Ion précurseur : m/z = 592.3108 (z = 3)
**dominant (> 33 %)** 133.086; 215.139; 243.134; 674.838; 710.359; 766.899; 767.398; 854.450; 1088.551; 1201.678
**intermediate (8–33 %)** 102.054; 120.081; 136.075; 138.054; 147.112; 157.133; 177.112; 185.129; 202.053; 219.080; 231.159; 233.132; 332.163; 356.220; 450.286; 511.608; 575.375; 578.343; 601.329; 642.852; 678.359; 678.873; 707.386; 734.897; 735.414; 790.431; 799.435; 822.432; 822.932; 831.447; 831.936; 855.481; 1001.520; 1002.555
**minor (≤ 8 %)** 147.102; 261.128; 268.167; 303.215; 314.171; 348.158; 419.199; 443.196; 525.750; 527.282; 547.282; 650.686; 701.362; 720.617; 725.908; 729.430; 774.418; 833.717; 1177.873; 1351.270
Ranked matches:
* LELAM(ox)LSFFEQFRK - very high, 99%
Modified residues: oxidation on M5
Chemical formula: C83H127N19O22S
Mass error: -1.0 ppm
Source protein: Exportin-7 (XPO7, Q9UIA9)
Residues: 546-559
Protein's organism: Homo sapiens
Precursor neutral mass: 1773.911 Da
Peak annotations:
- immonium E, 102.054
- immonium F, 120.081
- y1, 147.112
- int LA-CO, 157.133
- int LA, 185.129
- a2, 215.139
- int AM(ox), 219.080
- int M(ox)L-CO, 233.132
- b2, 243.134
- int M(ox)L, 261.128
- y2, 303.215
- int ELA, 314.171
- int LAM(ox), 332.163
- int M(ox)LS, 348.158
- b3, 356.220
- int AM(ox)LS, 419.199
- y3, 450.286
- y4, 578.343
- y9^2+, 601.329
- y10^2+, 674.838
- y11-CH4SO^2+, 678.359
- y11-H2O^2+, 701.362
- y5, 707.386
- y11^2+, 710.359
- y12-CH4SO^2+, 734.897
- y12^2+, 766.899
- y12^2+ 13C, 767.398
- b7, 774.418
- y13-H2O^2+, 822.432
- y13-H2O^2+ 13C, 822.932
- y6, 854.450
- y7, 1001.520
- y8, 1088.551

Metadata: Sampled organism(s): Homo sapiens. Proteins were proteolysed with trypsin. Peptides were fragmented with HCD.